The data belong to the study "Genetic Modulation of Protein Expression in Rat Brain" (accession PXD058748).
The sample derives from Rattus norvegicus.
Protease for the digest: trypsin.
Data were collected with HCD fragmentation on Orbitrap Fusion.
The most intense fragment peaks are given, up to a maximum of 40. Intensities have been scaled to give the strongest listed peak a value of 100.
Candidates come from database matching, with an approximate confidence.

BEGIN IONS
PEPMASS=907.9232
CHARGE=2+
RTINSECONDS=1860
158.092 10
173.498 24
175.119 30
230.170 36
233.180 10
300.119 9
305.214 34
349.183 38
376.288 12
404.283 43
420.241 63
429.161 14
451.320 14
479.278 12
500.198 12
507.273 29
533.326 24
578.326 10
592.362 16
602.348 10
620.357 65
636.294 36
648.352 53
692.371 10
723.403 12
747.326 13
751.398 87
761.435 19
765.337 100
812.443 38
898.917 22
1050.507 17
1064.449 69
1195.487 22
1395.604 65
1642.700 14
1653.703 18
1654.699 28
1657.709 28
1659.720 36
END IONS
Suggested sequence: (tmtpro)-DSLMPSDEASESSR - confident, 99%
Chemical formula: C66[13C]7H120N18[15N]2O31S; Error: -0.3 ppm; Cleavages seen: 8 of 13; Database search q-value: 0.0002; Species: Rattus norvegicus; Residues whose order the peaks leave open: P5-D7, A9-E11
Fragment matches: {"y_1-NH3": 158.09, "y_1": 175.12, "int(PSD)": 300.12, "tag ion": 305.21, "y_3": 349.18, "b_1": 420.24, "int(PSDE)": 429.16, "a_2": 479.28, "int(PSDEA)": 500.20, "b_2": 507.27, "a_3": 592.36, "b_3-H2O": 602.35, "b_3": 620.36, "y_6": 636.29, "a_4": 723.40, "y_7-H2O": 747.33, "b_4": 751.40, "y_7": 765.34, "p-H2O(2+)": 898.92, "b_7": 1050.51, "y_10": 1064.45, "y_11": 1195.49, "y_13": 1395.60}